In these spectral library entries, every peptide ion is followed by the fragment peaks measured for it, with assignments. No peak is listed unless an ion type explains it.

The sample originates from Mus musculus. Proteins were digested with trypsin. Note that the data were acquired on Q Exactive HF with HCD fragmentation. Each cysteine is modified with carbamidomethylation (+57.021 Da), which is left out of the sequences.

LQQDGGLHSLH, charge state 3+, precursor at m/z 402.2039
156.076	100	y1
225.122	12	b2-17
242.148	14	b2
247.128	10	y4^2+
356.192	15	y3
360.692	13	y7^2+
418.205	12	y8^2+
473.228	10	y9-18^2+
473.721	22	y9-17^2+
493.249	16	y4
537.259	10	y10-18^2+
537.751	16	y10-17^2+
P(correct): 0.99